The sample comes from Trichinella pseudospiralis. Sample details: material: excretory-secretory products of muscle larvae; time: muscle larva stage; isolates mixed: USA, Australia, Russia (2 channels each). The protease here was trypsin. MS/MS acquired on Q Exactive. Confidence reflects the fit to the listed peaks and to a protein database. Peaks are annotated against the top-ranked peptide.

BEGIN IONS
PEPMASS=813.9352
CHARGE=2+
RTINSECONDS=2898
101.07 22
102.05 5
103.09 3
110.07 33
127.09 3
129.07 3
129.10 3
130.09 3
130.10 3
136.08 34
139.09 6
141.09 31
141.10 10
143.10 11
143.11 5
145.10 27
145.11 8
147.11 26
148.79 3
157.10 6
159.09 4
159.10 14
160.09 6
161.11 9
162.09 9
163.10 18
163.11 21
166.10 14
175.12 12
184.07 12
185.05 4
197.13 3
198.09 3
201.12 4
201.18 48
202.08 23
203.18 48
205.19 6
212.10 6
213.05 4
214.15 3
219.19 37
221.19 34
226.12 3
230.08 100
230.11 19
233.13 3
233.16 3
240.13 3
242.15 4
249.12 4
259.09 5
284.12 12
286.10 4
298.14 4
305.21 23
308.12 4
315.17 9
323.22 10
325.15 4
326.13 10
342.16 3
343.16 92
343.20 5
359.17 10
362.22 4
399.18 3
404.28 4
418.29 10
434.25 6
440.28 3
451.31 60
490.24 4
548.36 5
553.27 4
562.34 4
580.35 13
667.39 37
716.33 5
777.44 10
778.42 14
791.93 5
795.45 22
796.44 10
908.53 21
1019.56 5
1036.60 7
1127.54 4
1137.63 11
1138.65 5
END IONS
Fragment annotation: y1 451.31; y2 580.35; y3 667.39; y4 795.45; y5 908.53; y6 1036.60; y7 1137.63; b2 230.08; b3 343.16; b4 490.24; y2-H2O 562.34; y4-H2O 777.44; y4-NH3 778.42; y6-NH3 1019.56; b2-NH3 213.05; b3-H2O 325.15; b3-NH3 326.13; a2 202.08; a3 315.17; imm(Q) 101.07; imm(E) 102.05
Best candidate: NDLFTQLQSEK(+304.21) - 99%
Theoretical neutral mass: 1625.8568 Da; Precursor mass error: -0.6 ppm; Explained intensity: 40%; Bonds covered: 9 of 10; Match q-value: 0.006; Order not shown by the fragments: N1-D2